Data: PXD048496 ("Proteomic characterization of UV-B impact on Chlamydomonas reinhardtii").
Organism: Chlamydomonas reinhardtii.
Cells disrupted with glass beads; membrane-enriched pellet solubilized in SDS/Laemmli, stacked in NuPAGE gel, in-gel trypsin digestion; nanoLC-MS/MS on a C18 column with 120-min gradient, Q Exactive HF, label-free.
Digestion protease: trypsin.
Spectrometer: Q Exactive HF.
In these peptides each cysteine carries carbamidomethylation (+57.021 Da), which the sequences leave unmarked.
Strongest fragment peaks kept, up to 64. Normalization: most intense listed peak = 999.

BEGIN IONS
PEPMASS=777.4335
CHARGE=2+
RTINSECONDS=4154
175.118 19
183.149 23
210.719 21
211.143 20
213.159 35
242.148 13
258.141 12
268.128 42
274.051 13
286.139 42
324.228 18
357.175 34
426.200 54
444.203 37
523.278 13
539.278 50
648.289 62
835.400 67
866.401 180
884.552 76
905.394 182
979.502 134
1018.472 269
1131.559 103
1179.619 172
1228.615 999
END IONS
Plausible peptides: {"LVIPILQETEQDR": 0.99}
PTMs: none
Calculated mass: 1552.8461 Da
Error: +4.1 ppm
Intensity explained: 65%
Bond coverage: 7 of 12
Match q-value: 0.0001
Taxon: Chlamydomonas reinhardtii
Observed mass: 1552.852 Da
Assigned peaks:
- 175.118: y1
- 183.149: int(IP-28)
- 211.143: int(IP)
- 213.159: b2
- 242.148: int(LQ)
- 324.228: int(IPI)
- 648.289: y5
- 905.394: y7
- 1018.472: y8
- 1131.559: y9
- 1228.615: y10